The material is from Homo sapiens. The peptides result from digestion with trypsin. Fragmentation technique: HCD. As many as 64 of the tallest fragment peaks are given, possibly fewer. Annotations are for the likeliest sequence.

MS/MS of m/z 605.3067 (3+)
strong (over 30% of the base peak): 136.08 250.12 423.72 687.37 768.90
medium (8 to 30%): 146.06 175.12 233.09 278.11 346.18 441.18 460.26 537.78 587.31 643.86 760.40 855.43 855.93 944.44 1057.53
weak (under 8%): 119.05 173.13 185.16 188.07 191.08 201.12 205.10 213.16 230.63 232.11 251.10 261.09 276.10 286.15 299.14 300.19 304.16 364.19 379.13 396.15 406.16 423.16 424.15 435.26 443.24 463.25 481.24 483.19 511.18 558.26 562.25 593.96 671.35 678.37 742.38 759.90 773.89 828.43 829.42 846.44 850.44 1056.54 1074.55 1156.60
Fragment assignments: 768.90: y13^2+; 250.12: a2; 687.37: y12^2+; 136.08: immonium Y; 423.72: y7^2+; 587.31: y10^2+; 233.09: int(YS-H2O); 643.86: y11^2+; 460.26: y3; 278.11: b2; 537.78: y9^2+; 175.12: y1; 441.18: b3; 346.18: int(YSL-H2O); 1057.53: y9-NH3; 760.40: y13-H2O^2+ isotope; 944.44: y8-NH3; 481.24: y8^2+; 846.44: y7; 201.12: int(SL); 829.42: y7-NH3; 850.44: y14^2+; 759.90: y13-H2O^2+; 230.63: y3^2+; 300.19: int(SLV); 304.16: y2; 261.09: b2-NH3; 364.19: int(YSL); 424.15: b3-NH3; 185.16: int(LV-CO); 173.13: int(SL-CO); 678.37: y12-H2O^2+; 828.43: y7-H2O; 671.35: y5-NH3; 1156.60: y10-NH3; 251.10: int(YS); 463.25: int(YSLV); 558.26: y4-NH3; 213.16: int(LV); 443.24: y3-NH3; 511.18: b4-NH3; 423.16: b3-H2O; 742.38: y6-NH3; 1056.54: y9-H2O; 1074.55: y9; 286.15: y2-H2O
Call: NYYSLVLDSALDRER
Estimated confidence: almost certain
PTMs: none
Elemental formula: C79H124N22O27
Error: -1.3 ppm
Cleavages seen: 11 of 14
Residues the ladder does not order: S9-D12